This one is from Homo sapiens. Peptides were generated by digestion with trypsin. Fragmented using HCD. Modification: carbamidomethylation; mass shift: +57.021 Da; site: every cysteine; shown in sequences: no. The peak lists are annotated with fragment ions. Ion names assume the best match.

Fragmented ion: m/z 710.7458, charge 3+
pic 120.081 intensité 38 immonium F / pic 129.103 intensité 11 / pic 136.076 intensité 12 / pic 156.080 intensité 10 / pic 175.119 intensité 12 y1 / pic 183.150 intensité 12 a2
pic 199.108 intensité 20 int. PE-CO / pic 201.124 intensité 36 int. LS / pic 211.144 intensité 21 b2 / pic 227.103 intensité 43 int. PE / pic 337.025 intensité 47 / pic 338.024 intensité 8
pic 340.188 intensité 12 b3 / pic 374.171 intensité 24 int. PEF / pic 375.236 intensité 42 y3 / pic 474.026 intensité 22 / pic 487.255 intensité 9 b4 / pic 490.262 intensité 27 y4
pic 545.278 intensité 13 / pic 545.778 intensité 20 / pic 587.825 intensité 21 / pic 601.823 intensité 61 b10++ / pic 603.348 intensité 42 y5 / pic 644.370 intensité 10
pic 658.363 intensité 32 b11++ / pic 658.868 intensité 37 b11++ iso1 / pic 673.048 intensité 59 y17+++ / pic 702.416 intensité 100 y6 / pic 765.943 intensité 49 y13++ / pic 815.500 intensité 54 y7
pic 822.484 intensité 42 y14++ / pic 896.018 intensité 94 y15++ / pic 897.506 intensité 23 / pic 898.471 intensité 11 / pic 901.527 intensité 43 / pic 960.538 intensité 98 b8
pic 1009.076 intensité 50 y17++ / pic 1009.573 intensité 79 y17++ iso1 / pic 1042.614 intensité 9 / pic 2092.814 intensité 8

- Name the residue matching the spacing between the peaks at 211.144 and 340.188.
  A residue mass of 129.043, that of glutamate (E), matches the observed gap of 129.044.

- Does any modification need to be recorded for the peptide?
  None to report.

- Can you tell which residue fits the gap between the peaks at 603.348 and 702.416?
  Measured gap 99.068 versus residue mass 99.068: a match to valine (V).

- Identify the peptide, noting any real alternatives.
  IPEFIGRFQNLIVLDLSR
Posterior probability: 0.90